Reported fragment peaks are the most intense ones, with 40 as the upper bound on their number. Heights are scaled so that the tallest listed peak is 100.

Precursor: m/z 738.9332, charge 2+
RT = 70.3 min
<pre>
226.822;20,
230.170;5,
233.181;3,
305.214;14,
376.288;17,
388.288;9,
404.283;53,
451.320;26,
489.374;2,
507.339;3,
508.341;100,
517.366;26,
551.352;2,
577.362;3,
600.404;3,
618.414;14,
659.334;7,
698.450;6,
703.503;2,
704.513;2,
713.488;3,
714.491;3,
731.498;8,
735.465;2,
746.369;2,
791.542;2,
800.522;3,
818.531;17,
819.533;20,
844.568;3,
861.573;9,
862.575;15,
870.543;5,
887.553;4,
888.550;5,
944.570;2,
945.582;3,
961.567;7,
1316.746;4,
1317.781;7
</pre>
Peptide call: (+304.21)-VLTLSC(+47.98)GK(+304.21)
Confidence: 90%
Modified residues: a TMTpro tag on the N-terminus, trioxidation on C6 and a TMTpro tag on K8; Calculated mass: 1475.8515 Da; Error: +0.3 ppm; Intensity explained: 67%; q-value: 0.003; Source protein: Uncharacterized protein (Bd3730, Q6MH33); Position in protein: 111-118; Neutral mass: 1475.852 Da
Interpreted peaks:
305.214,intact tag
376.288,a1
404.283,b1
451.320,y1
489.374,a2
508.341,y2
517.366,b2
600.404,b3-H2O
618.414,b3
659.334,y3
703.503,a4
713.488,b4-H2O
731.498,b4
746.369,y4
800.522,b5-H2O
818.531,b5

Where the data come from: Digestion was done with trypsin. Instrument: Orbitrap Fusion Lumos.